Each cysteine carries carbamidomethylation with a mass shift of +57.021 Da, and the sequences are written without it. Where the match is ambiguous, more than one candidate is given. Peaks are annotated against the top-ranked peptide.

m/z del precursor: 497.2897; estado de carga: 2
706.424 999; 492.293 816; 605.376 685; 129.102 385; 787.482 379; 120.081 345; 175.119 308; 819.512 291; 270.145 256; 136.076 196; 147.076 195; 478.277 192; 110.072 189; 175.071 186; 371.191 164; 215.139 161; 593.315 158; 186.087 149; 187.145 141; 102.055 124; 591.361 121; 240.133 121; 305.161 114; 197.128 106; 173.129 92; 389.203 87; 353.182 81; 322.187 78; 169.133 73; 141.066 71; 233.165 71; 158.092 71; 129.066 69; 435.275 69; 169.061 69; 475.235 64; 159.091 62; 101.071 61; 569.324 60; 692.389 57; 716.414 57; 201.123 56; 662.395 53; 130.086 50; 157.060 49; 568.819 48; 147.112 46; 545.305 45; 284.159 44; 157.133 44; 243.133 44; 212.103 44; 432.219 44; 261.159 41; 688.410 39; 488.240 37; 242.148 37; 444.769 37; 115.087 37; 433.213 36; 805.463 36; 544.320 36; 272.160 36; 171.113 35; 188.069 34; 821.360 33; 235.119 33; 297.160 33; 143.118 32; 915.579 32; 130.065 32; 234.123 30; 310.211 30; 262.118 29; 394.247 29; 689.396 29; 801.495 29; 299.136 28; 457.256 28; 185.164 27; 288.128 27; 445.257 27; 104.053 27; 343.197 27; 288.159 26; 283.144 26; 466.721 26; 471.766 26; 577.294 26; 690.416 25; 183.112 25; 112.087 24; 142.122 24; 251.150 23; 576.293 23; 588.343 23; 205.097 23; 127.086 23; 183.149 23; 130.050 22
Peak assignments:
* 706.424 = y_6
* 492.293 = y_4
* 605.376 = y_5
* 120.081 = Imm-F
* 175.119 = y_1
* 819.512 = y_7
* 270.145 = b_3-H2O
* 147.076 = a_2
* 175.071 = b_2
* 371.191 = b_4-H2O
* 215.139 = internal LT
* 187.145 = internal LT-CO
* 305.161 = y_2-NH3
* 197.128 = internal LT-H2O
* 173.129 = internal SL-CO
* 389.203 = b_4
* 322.187 = y_2
* 233.165 = internal LF-CO
* 158.092 = y_1-NH3
* 435.275 = y_3
* 201.123 = internal SL
* 157.060 = b_2-H2O
* 261.159 = internal LF
* 688.410 = y_6-H2O
* 444.769 = y_8-H2O++
* 272.160 = internal TLG
* 171.113 = internal LG
* 143.118 = internal LG-CO
* 689.396 = y_6-NH3
* 801.495 = y_7-H2O
* 445.257 = y_8-NH3++
* 288.159 = b_3
* 183.112 = internal SL-H2O
* 112.087 = Imm-R-NH3
Likeliest peptide: SSLTLGLFR
Estimated probability: 99%
Close rivals: n/a
Chemical formula: C45H76N12O13
Calculated monoisotopic mass: 992.5655 Da
Precursor error: -0.6 ppm
Bonds covered: 7 of 8
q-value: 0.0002
Protein match: Multidrug resistance-associated protein 1 (Abcc1, O35379)
Organism: Mus musculus

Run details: Sample: Mus musculus. Sample details: genotype: wild type; material: bladder; extract: integral membrane fraction (carbonate-extracted); time: adult. The protein sample was treated with trypsin for digestion.